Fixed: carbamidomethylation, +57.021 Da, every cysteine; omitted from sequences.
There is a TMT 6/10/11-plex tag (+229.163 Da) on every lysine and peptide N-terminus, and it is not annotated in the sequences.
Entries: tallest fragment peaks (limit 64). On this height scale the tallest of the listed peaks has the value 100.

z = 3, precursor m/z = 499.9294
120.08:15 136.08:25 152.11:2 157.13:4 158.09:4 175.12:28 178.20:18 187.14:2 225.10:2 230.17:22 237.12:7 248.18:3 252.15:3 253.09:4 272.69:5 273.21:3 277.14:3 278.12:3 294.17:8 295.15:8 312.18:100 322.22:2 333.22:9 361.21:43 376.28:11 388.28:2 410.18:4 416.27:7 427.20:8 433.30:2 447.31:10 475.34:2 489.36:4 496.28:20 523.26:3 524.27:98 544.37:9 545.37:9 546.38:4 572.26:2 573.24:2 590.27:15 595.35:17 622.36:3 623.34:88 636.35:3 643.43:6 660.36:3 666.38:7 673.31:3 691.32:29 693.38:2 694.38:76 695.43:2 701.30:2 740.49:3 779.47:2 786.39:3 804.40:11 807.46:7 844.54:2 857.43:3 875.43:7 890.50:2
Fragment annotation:
m/z 136.08: imm(Y)
m/z 158.09: y(1)-NH3
m/z 175.12: y(1)
m/z 225.10: internal-DH-CO
m/z 230.17: intact tag
m/z 253.09: internal-DH
m/z 294.17: y(2)-H2O
m/z 295.15: y(2)-NH3
m/z 312.18: y(2)
m/z 333.22: a(1)
m/z 361.21: b(1)
m/z 410.18: y(3)-NH3
m/z 427.20: y(3)
m/z 496.28: a(2)
m/z 524.27: b(2)
m/z 572.26: y(4)-H2O
m/z 573.24: y(4)-NH3
m/z 590.27: y(4)
m/z 595.35: a(3)
m/z 623.34: b(3)
m/z 666.38: a(4)
m/z 673.31: y(5)-H2O
m/z 691.32: y(5)
m/z 694.38: b(4)
m/z 779.47: a(5)
m/z 786.39: y(6)-H2O
m/z 804.40: y(6)
m/z 807.46: b(5)
m/z 857.43: y(7)-H2O
m/z 875.43: y(7)
m/z 890.50: b(6)-H2O
Candidate peptides:
#1 MYVALTYDHR [0.99]
Molecular formula: C65[13C]4H105N16[15N]O18S
Intensity explained: 80%
Protein match: Dihydrolipoyllysine-residue succinyltransferase component of 2-oxoglutarate dehydrogenase complex, mitochondrial (Dlst, Q9D2G2)
Residues: 417-426
Neutral mass: 1496.766 Da

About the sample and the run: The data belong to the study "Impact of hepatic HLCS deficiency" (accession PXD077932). The analysed material came from Mus musculus. Sample conditions: run type: fraction series; material: liver; genotype: Hlcs floxed; time: 24 h fasted; tmt mix: eGFP-injected control and iCre-injected Hlcs liver knockout; fraction: 8. The protease here was trypsin. Acquisition: HCD on Orbitrap Fusion Lumos.